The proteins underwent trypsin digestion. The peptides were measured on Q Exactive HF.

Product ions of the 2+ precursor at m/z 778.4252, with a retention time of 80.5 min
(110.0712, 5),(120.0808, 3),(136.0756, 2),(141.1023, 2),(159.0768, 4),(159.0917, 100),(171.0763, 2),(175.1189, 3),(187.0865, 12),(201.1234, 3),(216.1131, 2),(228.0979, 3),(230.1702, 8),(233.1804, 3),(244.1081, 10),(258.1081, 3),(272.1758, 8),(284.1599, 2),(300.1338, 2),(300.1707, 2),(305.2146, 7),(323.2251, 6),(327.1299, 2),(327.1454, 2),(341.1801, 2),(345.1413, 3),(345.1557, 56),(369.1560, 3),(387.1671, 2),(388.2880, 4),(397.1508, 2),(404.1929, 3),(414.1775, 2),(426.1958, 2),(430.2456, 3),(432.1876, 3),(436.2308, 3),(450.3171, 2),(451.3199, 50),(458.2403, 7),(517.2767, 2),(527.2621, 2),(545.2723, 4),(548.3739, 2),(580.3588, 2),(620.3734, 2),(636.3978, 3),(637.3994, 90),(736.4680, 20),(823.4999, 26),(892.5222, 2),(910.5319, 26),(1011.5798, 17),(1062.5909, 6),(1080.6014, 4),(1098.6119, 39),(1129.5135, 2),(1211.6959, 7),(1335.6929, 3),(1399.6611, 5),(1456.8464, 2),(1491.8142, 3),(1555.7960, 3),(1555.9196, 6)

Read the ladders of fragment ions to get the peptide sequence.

The precursor at m/z 778.4252, charge 2+, has a neutral mass of 1554.836 Da.

Reading from the C-terminal end, the y series starts at water plus a proton (19.018):
y1 451.3199: +432.3021 = K(+304.21)
y2 637.3994: +186.0795 = W
y3 736.4680: +99.0686 = V
y4 823.4999: +87.0319 = S
y5 910.5319: +87.0320 = S
y6 1011.5798: +101.0479 = T
y7 1098.6119: +87.0321 = S
y8 1211.6959: +113.0840 = L/I
From the final y ion to the full peptide (MH+): 344.15 = residues not identified by this step

Start at 1.007 (a proton) and follow the b series from the N-terminus:
b2 159.0768: +158.0695 = a mass that would fit A + S, or G + T
b3 345.1557: +186.0789 = W
b4 458.2403: +113.0846 = L/I
b5 545.2723: +87.0320 = S

Partial sequence: [158.0695]WLSTSSVWK[TMTpro]. Leu and Ile weigh the same, so both are written L.

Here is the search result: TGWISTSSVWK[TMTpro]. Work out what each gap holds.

Gap 158.0695 -> TG (158.069)
Peptide mass: 1554.837 Da (calculated).

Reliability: near certain
Ion assignments: 451.3199 y1 +K[TMTpro]; 637.3994 y2 +W; 736.4680 y3 +V; 823.4999 y4 +S; 910.5319 y5 +S; 1011.5798 y6 +T; 1098.6119 y7 +S; 1211.6959 y8 +I; 159.0768 b2 +TG; 345.1557 b3 +W; 458.2403 b4 +I; 545.2723 b5 +S; 620.3734 y2-NH3; 892.5222 y5-H2O; 1080.6014 y7-H2O; 327.1454 b3-H2O; 527.2621 b5-H2O; 430.2456 a4; 517.2767 a5; 201.1234 int(IS); 216.1131 int(GW-CO); 244.1081 int(GW); 272.1758 int(WI-CO); 300.1707 int(WI); 159.0917 imm W; 305.2146 intact tag